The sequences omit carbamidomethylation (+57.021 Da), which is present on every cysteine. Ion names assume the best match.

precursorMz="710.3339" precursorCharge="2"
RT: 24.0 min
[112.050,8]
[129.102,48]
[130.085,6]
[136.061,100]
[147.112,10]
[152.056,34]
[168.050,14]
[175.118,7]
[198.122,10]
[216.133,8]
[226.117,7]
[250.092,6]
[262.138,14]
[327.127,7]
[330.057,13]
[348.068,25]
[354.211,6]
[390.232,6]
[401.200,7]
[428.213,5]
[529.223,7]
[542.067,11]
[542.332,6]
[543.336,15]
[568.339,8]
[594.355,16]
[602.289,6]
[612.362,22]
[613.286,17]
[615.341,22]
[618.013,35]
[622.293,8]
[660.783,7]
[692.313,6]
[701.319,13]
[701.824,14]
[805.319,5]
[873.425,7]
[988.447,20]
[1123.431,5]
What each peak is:
  147.112 y1 +K
  262.138 y2 +D
  390.232 y3 +K
  615.341 y5 +PQ
  873.425 y7 +EE
  988.447 y8 +D
  602.289 y10++ +SK
  805.319 b7
  129.102 y1-H2O
  130.085 y1-NH3
  428.213 y7-H2O++
  529.223 b5-H2O
  701.319 p-H2O++
  354.211 internal PQK
  701.824 p-H2O++ 13C
Putative peptide: ESSKDEEPQKDK - 0.99
Formula: C57H94N16O26
Calculated monoisotopic mass: 1418.6525 Da
Precursor error: +0.5 ppm
Share of listed intensity explained: 32%
Organism: Rattus norvegicus
Order taken from the database: E1-S2, S3-K4, P8-Q9

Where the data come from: Species in the dataset: Macaca mulatta and Rattus norvegicus. Digestion: trypsin. Mass spectrometer: Q Exactive.